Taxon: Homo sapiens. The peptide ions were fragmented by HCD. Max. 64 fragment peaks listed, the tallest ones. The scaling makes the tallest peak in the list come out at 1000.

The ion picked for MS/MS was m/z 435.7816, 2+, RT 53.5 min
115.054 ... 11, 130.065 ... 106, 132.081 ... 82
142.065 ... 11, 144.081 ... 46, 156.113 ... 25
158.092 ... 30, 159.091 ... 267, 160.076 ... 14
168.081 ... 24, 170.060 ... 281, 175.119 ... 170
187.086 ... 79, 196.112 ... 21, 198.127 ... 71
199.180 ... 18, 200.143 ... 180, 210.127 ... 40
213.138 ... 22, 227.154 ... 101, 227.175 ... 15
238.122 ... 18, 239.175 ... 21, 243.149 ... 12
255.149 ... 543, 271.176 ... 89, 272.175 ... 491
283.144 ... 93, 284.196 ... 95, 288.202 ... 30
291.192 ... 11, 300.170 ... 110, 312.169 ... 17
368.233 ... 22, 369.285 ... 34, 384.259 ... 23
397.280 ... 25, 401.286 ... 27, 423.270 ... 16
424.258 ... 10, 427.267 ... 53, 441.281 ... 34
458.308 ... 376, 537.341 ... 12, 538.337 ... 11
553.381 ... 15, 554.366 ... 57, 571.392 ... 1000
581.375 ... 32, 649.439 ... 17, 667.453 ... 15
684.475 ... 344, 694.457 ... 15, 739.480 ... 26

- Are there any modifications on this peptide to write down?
  No modification to report.

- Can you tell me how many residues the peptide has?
  Its length is 7 residues.

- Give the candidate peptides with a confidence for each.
  WLLGLLR [almost certain, 99%]

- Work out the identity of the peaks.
  y1-NH3: 158.092
imm(W): 159.091
y1: 175.119
internal-LL-CO: 199.180
internal-LL: 227.175
y2-NH3: 271.176
a2: 272.175
internal-LLG: 284.196
y2: 288.202
b2: 300.170
y3-NH3: 384.259
internal-LLGL: 397.280
y3: 401.286
parent-NH3++: 427.267
y4-NH3: 441.281
y4: 458.308
y5-NH3: 554.366
y5: 571.392
y6-NH3: 667.453
y6: 684.475

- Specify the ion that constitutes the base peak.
  The peak at m/z 571.392 comes from y5, that is, the last 5 residues (LGLLR), charge 1+.